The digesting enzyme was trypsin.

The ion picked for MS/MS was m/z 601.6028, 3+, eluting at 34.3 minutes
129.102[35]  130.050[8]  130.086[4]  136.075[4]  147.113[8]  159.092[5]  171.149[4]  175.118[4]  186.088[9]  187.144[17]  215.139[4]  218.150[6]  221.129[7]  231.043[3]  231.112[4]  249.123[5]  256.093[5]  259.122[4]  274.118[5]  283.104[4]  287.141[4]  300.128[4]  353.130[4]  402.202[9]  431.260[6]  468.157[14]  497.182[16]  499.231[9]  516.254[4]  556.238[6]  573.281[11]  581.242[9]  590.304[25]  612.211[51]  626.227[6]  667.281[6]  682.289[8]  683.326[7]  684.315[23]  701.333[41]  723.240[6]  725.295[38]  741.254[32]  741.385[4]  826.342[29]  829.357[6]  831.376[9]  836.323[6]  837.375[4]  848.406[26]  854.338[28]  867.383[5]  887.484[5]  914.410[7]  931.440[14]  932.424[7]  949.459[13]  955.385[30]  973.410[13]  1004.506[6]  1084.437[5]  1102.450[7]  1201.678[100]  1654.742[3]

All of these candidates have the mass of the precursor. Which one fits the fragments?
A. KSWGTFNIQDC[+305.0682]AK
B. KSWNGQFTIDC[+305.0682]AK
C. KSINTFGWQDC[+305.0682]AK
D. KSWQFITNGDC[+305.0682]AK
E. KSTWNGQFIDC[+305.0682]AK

Which one? B, KSWNGQFTIDC[+305.0682]AK.

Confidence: 90%
Peak annotations: y1-H2O (129.102) | y1-NH3 (130.086) | y1 (147.113) | Imm-W (159.092) | y2 (218.150) | b5²⁺ (287.141) | int NGQ (300.128) | b4-NH3 (499.231) | b4 (516.254) | b5 (573.281) | y3 (626.227) | b6-H2O (683.326) | b6-NH3 (684.315) | b6 (701.333) | y4-H2O (723.240) | y4 (741.254) | b7-NH3 (831.376) | y5-H2O (836.323) | b7 (848.406) | y5 (854.338) | b8-H2O (931.440) | b8-NH3 (932.424) | b8 (949.459) | y6 (955.385) | y7-H2O (1084.437) | y7 (1102.450)